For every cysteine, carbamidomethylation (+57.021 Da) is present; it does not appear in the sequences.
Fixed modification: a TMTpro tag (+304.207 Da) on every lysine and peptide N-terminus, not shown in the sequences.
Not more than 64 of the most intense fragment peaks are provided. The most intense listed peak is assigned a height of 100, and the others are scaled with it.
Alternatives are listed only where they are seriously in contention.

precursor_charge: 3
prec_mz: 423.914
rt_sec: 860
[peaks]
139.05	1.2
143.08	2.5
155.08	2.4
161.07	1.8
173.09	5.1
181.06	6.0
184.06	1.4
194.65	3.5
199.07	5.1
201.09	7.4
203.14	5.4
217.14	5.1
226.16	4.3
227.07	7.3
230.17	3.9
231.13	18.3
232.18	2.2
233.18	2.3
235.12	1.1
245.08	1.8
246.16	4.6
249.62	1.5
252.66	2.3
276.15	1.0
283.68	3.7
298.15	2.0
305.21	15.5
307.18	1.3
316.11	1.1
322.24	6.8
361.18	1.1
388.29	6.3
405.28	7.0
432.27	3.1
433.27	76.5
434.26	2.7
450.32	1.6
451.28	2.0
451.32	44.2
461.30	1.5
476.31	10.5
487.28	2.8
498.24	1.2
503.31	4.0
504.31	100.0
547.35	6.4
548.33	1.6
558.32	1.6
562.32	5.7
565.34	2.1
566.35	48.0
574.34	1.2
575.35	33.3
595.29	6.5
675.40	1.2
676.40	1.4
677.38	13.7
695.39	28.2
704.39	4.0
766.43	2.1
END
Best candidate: AGAAEDK, 75%
Measured neutral mass: 1268.720 Da
What each peak is: 451.32 [y(1)] | 226.16 [y(1)^2] | 566.35 [y(2)] | 283.68 [y(2)^2] | 695.39 [y(3)] | 766.43 [y(4)] | 433.27 [b(2)] | 504.31 [b(3)] | 575.35 [b(4)] | 704.39 [b(5)] | 548.33 [y(2)-H2O] | 677.38 [y(3)-H2O] | 405.28 [a(2)] | 476.31 [a(3)] | 547.35 [a(4)] | 676.40 [a(5)] | 143.08 [internal AA] | 173.09 [internal AE-CO] | 201.09 [internal AE] | 227.07 [internal ED-H2O] | 245.08 [internal ED] | 316.11 [internal AED] | 305.21 [tag ion]

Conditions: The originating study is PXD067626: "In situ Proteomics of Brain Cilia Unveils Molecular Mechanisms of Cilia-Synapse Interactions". The sample material stems from Mus musculus. Sample details: extract: streptavidin-enriched biotinylated proteins; fraction: fraction 2. The proteins were cleaved with trypsin. Fragmentation used: HCD.